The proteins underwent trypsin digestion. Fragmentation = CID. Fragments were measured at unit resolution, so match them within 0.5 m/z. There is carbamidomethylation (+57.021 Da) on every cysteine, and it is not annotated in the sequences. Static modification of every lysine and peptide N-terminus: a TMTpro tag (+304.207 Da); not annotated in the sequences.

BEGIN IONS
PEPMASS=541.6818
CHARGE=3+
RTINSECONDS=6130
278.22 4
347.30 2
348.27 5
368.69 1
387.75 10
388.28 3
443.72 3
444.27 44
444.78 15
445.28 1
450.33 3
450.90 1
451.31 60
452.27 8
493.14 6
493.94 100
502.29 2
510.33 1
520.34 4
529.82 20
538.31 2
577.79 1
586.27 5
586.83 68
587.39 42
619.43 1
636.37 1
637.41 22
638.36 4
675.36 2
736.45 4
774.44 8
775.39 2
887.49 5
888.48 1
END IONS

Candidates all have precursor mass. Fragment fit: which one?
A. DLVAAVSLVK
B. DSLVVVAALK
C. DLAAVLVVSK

Option C. Matched b and y fragment ions: 2 for A, 2 for B and 9 for C.

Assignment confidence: almost certain, 99%
Annotated peaks: 451.31 is y1+ | 538.31 is y2+ | 637.41 is y3+ | 736.45 is y4+ | 675.36 is b4+ | 774.44 is b5+ | 387.75 is b5++ | 887.49 is b6+ | 444.27 is b6++ | 493.94 is b7++ | 586.83 is b9++ | 520.34 is y2-H2O+ | 586.27 is b3-H2O+ | 452.27 is y1+ M+1 | 638.36 is y3+ M+1 | 775.39 is b5+ M+1 | 888.48 is b6+ M+1